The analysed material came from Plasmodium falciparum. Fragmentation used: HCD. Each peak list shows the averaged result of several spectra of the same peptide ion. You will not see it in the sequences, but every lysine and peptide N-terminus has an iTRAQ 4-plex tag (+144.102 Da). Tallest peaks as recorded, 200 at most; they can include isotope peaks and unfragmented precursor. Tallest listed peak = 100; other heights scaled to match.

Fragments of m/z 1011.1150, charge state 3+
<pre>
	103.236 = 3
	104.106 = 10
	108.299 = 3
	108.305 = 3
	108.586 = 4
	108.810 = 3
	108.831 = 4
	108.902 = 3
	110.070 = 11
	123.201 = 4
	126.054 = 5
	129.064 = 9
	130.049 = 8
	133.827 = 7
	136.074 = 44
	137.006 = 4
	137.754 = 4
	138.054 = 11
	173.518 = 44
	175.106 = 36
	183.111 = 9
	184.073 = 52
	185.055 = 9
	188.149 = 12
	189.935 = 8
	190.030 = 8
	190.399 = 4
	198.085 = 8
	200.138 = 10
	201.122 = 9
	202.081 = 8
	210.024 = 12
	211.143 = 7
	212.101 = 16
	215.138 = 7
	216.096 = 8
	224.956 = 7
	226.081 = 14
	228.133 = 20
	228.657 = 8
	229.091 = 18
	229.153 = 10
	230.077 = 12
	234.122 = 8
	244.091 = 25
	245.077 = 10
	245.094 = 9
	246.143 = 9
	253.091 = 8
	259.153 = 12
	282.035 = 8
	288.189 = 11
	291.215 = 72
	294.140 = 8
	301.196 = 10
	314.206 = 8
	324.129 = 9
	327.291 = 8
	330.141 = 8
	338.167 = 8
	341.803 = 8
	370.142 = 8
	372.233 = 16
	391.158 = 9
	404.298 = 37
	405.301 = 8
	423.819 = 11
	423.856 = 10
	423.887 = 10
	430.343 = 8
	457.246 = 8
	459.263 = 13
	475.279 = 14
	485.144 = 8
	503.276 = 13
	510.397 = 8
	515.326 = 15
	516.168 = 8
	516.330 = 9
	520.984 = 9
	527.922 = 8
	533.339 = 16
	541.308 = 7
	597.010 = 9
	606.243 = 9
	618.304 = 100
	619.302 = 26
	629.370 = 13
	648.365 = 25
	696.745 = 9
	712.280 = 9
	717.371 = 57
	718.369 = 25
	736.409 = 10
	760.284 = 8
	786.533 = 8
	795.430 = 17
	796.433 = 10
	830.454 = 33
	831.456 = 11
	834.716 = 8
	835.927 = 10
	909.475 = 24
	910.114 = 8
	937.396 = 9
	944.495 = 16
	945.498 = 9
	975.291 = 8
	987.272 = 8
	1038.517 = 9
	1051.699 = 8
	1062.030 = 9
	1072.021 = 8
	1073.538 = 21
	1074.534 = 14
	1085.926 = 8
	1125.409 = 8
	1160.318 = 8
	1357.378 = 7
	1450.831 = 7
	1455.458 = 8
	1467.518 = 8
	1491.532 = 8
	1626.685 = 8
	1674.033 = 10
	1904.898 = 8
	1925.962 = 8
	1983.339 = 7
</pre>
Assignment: NIMDVLNEFS(+79.97)SSNGM(+15.99)NENFDELK
Confidence: less likely
Competing matches: NIMDVLNEFSS(+79.97)SNGM(+15.99)NENFDELK - less likely; NIMDVLNEFSSS(+79.97)NGM(+15.99)NENFDELK - less likely
The site of the modification is ambiguous.
Assigned peaks for the first candidate: 259.153: b(1); 291.215: y(1); 372.233: b(2); 391.158: internal NEF; 404.298: y(2); 405.301: y(2) 13C; 475.279: a(3); 503.276: b(3); 515.326: y(3)-H2O; 516.330: y(3)-H2O 13C; 533.339: y(3); 618.304: b(4); 619.302: b(4) 13C; 648.365: y(4); 717.371: b(5); 718.369: b(5) 13C; 795.430: y(5); 796.433: y(5) 13C; 830.454: b(6); 831.456: b(6) 13C; 909.475: y(6); 944.495: b(7); 945.498: b(7) 13C; 1038.517: y(7); 1073.538: b(8); 1074.534: b(8) 13C